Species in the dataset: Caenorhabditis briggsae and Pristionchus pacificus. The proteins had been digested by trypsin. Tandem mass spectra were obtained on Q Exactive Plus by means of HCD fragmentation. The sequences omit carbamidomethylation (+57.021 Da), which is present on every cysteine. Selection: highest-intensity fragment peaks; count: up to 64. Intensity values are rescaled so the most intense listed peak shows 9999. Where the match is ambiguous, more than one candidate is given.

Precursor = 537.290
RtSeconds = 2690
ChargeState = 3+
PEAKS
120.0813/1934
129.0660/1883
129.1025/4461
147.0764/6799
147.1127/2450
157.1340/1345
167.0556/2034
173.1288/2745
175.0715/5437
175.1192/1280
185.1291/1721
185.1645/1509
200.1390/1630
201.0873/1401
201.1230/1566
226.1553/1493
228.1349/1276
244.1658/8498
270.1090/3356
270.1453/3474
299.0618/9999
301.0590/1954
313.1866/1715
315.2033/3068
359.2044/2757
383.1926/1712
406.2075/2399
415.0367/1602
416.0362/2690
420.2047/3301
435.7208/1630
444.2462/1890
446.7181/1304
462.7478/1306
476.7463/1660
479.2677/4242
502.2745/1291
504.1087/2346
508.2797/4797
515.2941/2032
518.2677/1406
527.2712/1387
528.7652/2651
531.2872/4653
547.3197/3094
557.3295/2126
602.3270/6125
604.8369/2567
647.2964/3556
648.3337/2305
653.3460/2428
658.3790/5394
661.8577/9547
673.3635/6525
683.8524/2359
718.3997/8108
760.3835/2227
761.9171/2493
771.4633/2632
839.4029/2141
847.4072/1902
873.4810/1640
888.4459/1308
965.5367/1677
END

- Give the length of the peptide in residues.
  Peptide length = 15 residues.

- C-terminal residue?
  Lysine, written K.

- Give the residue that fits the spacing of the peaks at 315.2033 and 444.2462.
  Between the peaks lies a gap of 129.0429, matching glutamate (E), for which the residue mass is 129.0426.

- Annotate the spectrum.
  661.8577 -> y12 2+ | 244.1658 -> y2 | 718.3997 -> y13 2+ | 147.0764 -> a2 | 175.0715 -> b2 | 658.3790 -> y6 | 508.2797 -> y14 3+ | 531.2872 -> p-H2O 3+ | 129.1025 -> y1-H2O | 479.2677 -> y13 3+ | 270.1453 -> b3-H2O | 420.2047 -> b8 2+ | 547.3197 -> y10 2+ | 315.2033 -> y3 | 173.1288 -> SL-CO internal | 771.4633 -> y7 | 604.8369 -> y11 2+ | 761.9171 -> y14 2+ | 147.1127 -> y1 | 653.3460 -> y12-NH3 2+ | 683.8524 -> b13 2+ | 648.3337 -> b12 2+ | 839.4029 -> b8 | 557.3295 -> y5 | 444.2462 -> y4 | 965.5367 -> y9 | 476.7463 -> b9 2+ | 200.1390 -> LN-CO internal | 201.1230 -> SL internal | 226.1553 -> y2-H2O | 518.2677 -> b10-H2O 2+ | 201.0873 -> EA internal | 527.2712 -> b10 2+ | 228.1349 -> LN internal

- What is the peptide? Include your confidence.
  SSLNDKGHLTIEAPK
How sure: near certain